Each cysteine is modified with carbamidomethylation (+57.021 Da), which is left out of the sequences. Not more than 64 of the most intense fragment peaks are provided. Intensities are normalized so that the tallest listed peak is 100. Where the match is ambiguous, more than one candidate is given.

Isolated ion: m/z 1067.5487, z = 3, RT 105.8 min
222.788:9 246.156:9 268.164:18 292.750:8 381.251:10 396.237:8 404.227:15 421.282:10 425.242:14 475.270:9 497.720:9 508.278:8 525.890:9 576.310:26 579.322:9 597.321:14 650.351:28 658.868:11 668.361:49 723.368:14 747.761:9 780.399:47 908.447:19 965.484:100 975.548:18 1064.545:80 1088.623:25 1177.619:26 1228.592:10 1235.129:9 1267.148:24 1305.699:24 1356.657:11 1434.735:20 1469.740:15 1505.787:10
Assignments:
* 246.16 = y2
* 268.16 = b3
* 381.25 = b4
* 404.23 = y4
* 421.28 = internal PPII
* 425.24 = internal PVID
* 475.27 = y5
* 576.31 = y6
* 579.32 = b6-H2O
* 597.32 = b6
* 650.35 = b7-H2O
* 668.36 = b7
* 723.37 = y7
* 780.40 = y8
* 908.45 = y9
* 965.48 = y10
* 975.55 = b10
* 1064.55 = y11
* 1088.62 = b11
* 1177.62 = y12
* 1267.15 = y26(2+)
* 1305.70 = y13
* 1434.74 = y14
* 1505.79 = y15
Sequence: APVIDTAPPIISTGASGM[Oxidation]AEQIVGQGFTASAAR
Confidence: 0.99
Competing matches: none found
Theoretical neutral mass: 3199.6183 Da; Intensity explained: 84%; Bonds covered: 19 of 32; Protein: CAHS12 (RvY_13011-1, A0A1D1VNN8); Taxon: Ramazzottius varieornatus; Observed mass: 3199.624 Da

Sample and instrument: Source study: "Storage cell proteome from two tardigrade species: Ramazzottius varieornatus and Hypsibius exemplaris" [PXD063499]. Species in the dataset: Ramazzottius varieornatus and Hypsibius exemplaris. Two tardigrade species with different desiccation tolerance were compared by proteomics of their isolated storage cells, aiming to identify protein differences that could explain the tolerance disparity. Storage cells were isolated from starved adult animals of each species. Recorded for this sample: material: storage cells; treatment: starved 48 h. The protease used was trypsin. MS instrument: Orbitrap Exploris 480 | fragmentation: HCD.